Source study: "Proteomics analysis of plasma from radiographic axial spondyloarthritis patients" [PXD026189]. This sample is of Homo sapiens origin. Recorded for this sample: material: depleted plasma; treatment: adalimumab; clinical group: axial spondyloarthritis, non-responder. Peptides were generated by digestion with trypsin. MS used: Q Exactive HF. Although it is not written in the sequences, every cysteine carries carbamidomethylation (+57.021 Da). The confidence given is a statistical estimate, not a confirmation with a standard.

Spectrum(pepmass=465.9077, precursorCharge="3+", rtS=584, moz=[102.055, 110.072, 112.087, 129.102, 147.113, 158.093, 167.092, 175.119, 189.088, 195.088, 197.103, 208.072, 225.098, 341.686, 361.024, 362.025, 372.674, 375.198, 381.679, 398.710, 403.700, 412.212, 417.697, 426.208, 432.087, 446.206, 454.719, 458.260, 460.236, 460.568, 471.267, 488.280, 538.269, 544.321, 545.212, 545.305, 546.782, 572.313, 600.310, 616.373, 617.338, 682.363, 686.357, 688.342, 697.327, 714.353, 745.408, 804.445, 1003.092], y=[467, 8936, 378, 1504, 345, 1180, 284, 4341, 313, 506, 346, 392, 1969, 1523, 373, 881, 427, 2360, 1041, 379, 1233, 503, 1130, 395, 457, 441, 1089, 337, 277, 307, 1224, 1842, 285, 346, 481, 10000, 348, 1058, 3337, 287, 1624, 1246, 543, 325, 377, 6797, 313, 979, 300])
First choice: RLSNENHGIAQ[Deamidated]R
Certainty: 99%
Close rivals: none
Calculated monoisotopic mass: 1394.7015 Da | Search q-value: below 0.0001 | Observed mass: 1394.701 Da
Annotated peaks: 102.055: E immonium, 110.072: H immonium, 112.087: R-NH3 immonium, 158.093: y1-NH3, 167.092: int(HG-CO), 175.119: y1, 195.088: int(HG), 341.686: y6^2, 375.198: y3, 398.710: y7^2, 417.697: b7-NH3^2, 426.208: b7^2, 446.206: b8-NH3^2, 454.719: b8^2, 460.236: precursor-NH3^3, 460.568: precursor-NH3^3 iso1, 471.267: b4, 488.280: y4, 538.269: b10-NH3^2, 545.305: y5, 546.782: b10^2, 572.313: a5, 600.310: b5, 682.363: y6, 686.357: a6, 697.327: b6-NH3, 714.353: b6